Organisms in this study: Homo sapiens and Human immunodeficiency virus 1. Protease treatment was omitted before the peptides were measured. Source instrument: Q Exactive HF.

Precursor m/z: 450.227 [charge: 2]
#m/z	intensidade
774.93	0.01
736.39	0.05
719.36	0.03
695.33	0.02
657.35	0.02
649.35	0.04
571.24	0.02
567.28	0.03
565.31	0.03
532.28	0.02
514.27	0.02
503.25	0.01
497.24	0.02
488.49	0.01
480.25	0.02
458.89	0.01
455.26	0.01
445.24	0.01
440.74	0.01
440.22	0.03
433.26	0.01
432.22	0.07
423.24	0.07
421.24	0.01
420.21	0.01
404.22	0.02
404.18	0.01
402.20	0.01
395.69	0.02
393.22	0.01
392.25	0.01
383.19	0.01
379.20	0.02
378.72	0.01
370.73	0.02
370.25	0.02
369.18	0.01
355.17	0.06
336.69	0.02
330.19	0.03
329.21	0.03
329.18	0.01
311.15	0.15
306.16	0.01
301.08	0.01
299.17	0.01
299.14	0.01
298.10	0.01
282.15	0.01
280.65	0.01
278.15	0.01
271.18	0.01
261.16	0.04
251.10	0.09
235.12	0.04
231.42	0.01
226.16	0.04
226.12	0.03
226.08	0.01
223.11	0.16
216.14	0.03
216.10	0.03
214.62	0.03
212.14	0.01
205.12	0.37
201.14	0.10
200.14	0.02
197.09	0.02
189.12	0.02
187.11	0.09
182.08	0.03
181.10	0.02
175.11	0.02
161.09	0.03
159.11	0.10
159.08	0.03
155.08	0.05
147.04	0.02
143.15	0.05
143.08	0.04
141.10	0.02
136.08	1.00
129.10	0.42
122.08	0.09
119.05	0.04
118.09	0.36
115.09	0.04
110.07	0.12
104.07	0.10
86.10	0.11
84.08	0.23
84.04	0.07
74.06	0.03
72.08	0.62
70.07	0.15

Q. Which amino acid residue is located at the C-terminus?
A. The residue is valine (V).

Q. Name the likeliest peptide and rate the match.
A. YSKTSQSV [99%]

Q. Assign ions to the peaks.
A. [(118.09, "y1"), (205.12, "y2"), (420.21, "y4"), (649.35, "y6"), (736.39, "y7"), (251.10, "b2"), (379.20, "b3"), (480.25, "b4"), (567.28, "b5"), (695.33, "b6"), (187.11, "y2-H2O"), (402.20, "y4-H2O"), (503.25, "y5-H2O"), (719.36, "y7-NH3"), (223.11, "a2"), (216.10, "int. SQ"), (216.14, "int. SK"), (404.18, "int. TSQS"), (404.22, "int. SKTS"), (445.24, "int. KTSQ"), (72.08, "Imm-V"), (74.06, "Imm-T"), (84.04, "Imm-Q-NH3"), (84.08, "Imm-K-NH3"), (136.08, "Imm-Y")]

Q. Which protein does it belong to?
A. Calcium-transporting ATPase type 2C member 1 (ATP2C1, P98194, Homo sapiens), residues 587 to 594.

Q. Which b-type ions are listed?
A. b2, b3, b4, b5 and b6.

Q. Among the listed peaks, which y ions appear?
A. y1, y2, y4, y6 and y7.

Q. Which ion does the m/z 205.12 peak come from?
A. The ion y2 accounts for m/z 205.12: the last 2 residues (SV), charge 1+.